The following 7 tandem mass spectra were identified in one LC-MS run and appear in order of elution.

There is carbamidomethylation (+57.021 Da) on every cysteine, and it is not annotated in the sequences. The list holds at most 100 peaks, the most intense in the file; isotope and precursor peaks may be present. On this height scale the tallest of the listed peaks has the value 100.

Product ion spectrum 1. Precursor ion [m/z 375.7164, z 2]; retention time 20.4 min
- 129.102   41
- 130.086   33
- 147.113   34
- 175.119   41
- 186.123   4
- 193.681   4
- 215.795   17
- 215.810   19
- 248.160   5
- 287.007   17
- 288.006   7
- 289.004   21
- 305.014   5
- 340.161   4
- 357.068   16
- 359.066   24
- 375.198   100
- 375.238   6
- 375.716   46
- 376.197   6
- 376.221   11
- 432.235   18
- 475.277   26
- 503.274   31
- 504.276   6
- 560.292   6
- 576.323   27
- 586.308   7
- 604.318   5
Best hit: RFAGATK - fairly high
Modified residues: none
Protein: High affinity branched-chain amino acid ABC transporter, periplasmic amino acid-binding protein (NAMH_0078, B9L7B1)
Location: 106-112
Order taken from the database: R1-G4
Assigned peaks: 147.113 [y(1)], 248.160 [y(2)], 432.235 [b(4)], 503.274 [b(5)], 604.318 [b(6)], 129.102 [y(1)-H2O], 130.086 [y(1)-NH3], 586.308 [b(6)-H2O], 475.277 [a(5)], 576.323 [a(6)], 375.716 [parent++], 376.221 [parent++ iso1], 504.276 [b(5) iso1]

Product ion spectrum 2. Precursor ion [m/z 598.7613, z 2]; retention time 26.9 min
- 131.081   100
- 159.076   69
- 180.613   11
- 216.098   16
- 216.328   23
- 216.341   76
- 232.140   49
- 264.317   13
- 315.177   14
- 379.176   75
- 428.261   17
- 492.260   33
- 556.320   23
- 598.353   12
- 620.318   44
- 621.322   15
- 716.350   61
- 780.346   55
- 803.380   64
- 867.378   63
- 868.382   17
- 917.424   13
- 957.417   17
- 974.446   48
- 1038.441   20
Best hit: SAGNSCQIM(ox)GR - high
Modified residues: oxidation on M9
Protein: Large ribosomal subunit protein uL2 (rplB, B9L6N0)
Location: 158-168
Order taken from the database: S1-A2, G10-R11
Assigned peaks: 232.140 [y(2)], 379.176 [y(3)], 492.260 [y(4)], 620.318 [y(5)], 780.346 [y(6)], 867.378 [y(7)], 1038.441 [y(9)], 159.076 [b(2)], 216.098 [b(3)], 315.177 [y(3)-CH4SO], 428.261 [y(4)-CH4SO], 556.320 [y(5)-CH4SO], 716.350 [y(6)-CH4SO], 803.380 [y(7)-CH4SO], 917.424 [y(8)-CH4SO], 974.446 [y(9)-CH4SO], 131.081 [a(2)], 621.322 [y(5) iso1], 868.382 [y(7) iso1]

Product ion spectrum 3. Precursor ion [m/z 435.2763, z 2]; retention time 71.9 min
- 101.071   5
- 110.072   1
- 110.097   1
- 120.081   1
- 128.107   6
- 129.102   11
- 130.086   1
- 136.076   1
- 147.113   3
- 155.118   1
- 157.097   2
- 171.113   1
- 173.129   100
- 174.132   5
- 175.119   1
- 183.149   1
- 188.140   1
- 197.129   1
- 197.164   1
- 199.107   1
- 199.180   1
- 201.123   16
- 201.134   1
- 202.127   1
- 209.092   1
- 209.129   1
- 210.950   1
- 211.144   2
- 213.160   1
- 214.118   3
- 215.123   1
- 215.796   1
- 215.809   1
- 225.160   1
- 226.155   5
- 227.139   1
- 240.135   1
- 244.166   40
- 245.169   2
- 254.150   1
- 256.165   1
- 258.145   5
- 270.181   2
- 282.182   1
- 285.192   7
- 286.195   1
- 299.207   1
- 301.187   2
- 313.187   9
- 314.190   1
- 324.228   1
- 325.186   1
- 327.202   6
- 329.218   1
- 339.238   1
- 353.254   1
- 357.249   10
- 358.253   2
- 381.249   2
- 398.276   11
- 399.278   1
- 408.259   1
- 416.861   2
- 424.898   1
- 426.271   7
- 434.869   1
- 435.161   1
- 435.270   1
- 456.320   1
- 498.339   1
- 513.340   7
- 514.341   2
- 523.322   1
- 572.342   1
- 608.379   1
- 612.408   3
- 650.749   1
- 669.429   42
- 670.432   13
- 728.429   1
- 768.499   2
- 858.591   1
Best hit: TVGVGVLPK - high
Modified residues: none
Protein: Carbon monoxide-induced hydrogenase, large subunit (NAMH_1057, B9L9Z8)
Location: 195-203
Order taken from the database: none
Assigned peaks: 147.113 [y(1)], 244.166 [y(2)], 357.249 [y(3)], 456.320 [y(4)], 513.340 [y(5)], 612.408 [y(6)], 669.429 [y(7)], 768.499 [y(8)], 201.123 [b(2)], 258.145 [b(3)], 129.102 [y(1)-H2O], 130.086 [y(1)-NH3], 226.155 [y(2)-H2O], 227.139 [y(2)-NH3], 339.238 [y(3)-H2O], 240.135 [b(3)-H2O], 608.379 [b(7)-H2O], 173.129 [a(2)], 426.271 [parent-H2O++], 157.097 [int. VG], 183.149 [int. LP-CO], 211.144 [int. LP], 213.160 [int. VL], 214.118 [int. GVG], 256.165 [int. VGV], 270.181 [int. GVL], 313.187 [int. VGVG], 174.132 [a(2) iso1], 202.127 [b(2) iso1], 215.123 [int. GVG iso1], 245.169 [y(2) iso1], 314.190 [int. VGVG iso1], 358.253 [y(3) iso1], 514.341 [y(5) iso1], 670.432 [y(7) iso1]

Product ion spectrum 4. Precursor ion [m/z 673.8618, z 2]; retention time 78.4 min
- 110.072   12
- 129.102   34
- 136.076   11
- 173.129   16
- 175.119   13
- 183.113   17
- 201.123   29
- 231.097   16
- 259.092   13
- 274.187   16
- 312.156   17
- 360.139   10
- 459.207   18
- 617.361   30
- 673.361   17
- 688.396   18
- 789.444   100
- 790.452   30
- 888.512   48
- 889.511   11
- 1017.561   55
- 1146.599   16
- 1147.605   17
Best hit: VTEEVTATIEVR - high
Modified residues: none
Protein: Translation initiation factor IF-2 (infB, B9L6E4)
Location: 714-725
Order taken from the database: V1-T2, T8-E10
Assigned peaks: 175.119 [y(1)], 274.187 [y(2)], 617.361 [y(5)], 688.396 [y(6)], 789.444 [y(7)], 888.512 [y(8)], 1017.561 [y(9)], 1146.599 [y(10)], 201.123 [b(2)], 459.207 [b(4)], 183.113 [b(2)-H2O], 312.156 [b(3)-H2O], 173.129 [a(2)], 231.097 [int. TE], 259.092 [int. EE], 360.139 [int. TEE], 790.452 [y(7) iso1], 889.511 [y(8) iso1], 1147.605 [y(10) iso1]

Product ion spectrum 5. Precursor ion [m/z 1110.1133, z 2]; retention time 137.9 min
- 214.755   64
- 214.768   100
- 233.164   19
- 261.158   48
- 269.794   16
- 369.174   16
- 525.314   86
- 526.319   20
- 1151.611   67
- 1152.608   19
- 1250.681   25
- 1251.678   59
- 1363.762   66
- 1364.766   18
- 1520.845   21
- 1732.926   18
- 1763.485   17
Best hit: FLINPDGVIVAQEVQAPPVGR - fairly high
Modified residues: none
Protein: Alkyl hydroperoxide reductase C (NAMH_0546, B9L8K4)
Location: 156-176
Order taken from the database: F1-L2, I3-V8, A11-A16, P17-R21
Assigned peaks: 525.314 [y(5)], 1151.611 [y(11)], 1250.681 [y(12)], 1363.762 [y(13)], 261.158 [b(2)], 233.164 [a(2)], 369.174 [int. PDGV], 526.319 [y(5) iso1], 1152.608 [y(11) iso1], 1364.766 [y(13) iso1]

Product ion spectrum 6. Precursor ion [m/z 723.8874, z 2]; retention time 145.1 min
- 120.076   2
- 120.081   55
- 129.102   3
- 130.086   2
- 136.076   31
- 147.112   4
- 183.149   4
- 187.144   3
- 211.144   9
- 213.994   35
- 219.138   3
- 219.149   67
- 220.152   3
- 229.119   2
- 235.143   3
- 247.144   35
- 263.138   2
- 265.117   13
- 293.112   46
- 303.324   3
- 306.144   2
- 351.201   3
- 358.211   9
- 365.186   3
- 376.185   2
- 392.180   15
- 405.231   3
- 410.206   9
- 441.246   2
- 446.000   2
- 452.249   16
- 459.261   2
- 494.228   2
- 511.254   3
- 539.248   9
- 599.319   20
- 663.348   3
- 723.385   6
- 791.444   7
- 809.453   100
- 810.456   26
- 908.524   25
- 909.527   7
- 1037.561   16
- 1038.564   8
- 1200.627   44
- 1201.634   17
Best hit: FVYEVPIFTGFK - high
Modified residues: none
Protein: Outer membrane efflux protein (NAMH_1440, B9L644)
Location: 130-141
Order taken from the database: F1-V2, P6-I7, G10-F11
Assigned peaks: 147.112 [y(1)], 351.201 [y(3)], 452.249 [y(4)], 599.319 [y(5)], 809.453 [y(7)], 405.231 [y(7)++], 908.524 [y(8)], 1037.561 [y(9)], 1200.627 [y(10)], 247.144 [b(2)], 410.206 [b(3)], 539.248 [b(4)], 129.102 [y(1)-H2O], 130.086 [y(1)-NH3], 791.444 [y(7)-H2O], 219.149 [a(2)], 511.254 [a(4)], 183.149 [int. PI-CO], 211.144 [int. PI], 229.119 [int. EV], 235.143 [int. VY-CO], 263.138 [int. VY], 265.117 [int. YE-CO], 293.112 [int. YE], 306.144 [int. FTG], 358.211 [int. PIF], 392.180 [int. VYE], 459.261 [int. PIFT], 663.348 [int. PIFTGF], 120.081 [Imm-F], 136.076 [Imm-Y], 220.152 [a(2) iso1], 810.456 [y(7) iso1], 909.527 [y(8) iso1], 1038.564 [y(9) iso1], 1201.634 [y(10) iso1]

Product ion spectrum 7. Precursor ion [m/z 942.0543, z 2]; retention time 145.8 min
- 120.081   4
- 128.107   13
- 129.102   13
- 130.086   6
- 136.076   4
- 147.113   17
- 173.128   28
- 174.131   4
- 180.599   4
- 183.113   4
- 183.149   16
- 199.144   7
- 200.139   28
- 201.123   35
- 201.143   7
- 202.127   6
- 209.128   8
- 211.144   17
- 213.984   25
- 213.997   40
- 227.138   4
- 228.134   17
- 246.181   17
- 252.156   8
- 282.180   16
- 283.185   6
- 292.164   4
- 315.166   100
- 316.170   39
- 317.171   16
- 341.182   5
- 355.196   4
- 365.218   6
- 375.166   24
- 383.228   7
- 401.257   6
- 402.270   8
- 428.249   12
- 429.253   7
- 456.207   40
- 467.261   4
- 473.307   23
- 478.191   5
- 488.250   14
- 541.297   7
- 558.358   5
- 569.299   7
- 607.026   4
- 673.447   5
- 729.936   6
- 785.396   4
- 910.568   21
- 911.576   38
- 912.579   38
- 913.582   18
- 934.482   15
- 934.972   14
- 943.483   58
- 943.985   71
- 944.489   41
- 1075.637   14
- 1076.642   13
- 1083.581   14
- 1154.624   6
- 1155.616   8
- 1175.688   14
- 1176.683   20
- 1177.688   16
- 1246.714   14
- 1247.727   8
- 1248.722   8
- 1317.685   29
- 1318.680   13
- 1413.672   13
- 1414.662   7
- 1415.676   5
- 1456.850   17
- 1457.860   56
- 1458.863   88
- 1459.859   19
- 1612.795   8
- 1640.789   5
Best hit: TVNLPLATYPAALNLAIK - fairly high
Modified residues: none
Protein: YfdX protein (NAMH_1322, B9L5S7)
Location: 147-164
Order taken from the database: T1-V2, P5-Y9, P10-L13, N14-I17
Assigned peaks: 147.113 [y(1)], 558.358 [y(5)], 910.568 [y(9)], 201.123 [b(2)], 315.166 [b(3)], 428.249 [b(4)], 129.102 [y(1)-H2O], 130.086 [y(1)-NH3], 183.113 [b(2)-H2O], 173.128 [a(2)], 282.180 [int. PLA], 383.228 [int. PLAT], 467.261 [int. PAALN], 136.076 [Imm-Y], 174.131 [a(2) iso1], 202.127 [b(2) iso1], 283.185 [int. PLA iso1], 316.170 [b(3) iso1], 317.171 [b(3) iso2], 429.253 [b(4) iso1]

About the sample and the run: Sample origin: Nautilia sp. PV-1. Recorded for this sample: strain: PV-1; material: cells; genome: NZ_CP026530. Proteins were subjected to digestion with trypsin. The instrument used was Q Exactive HF.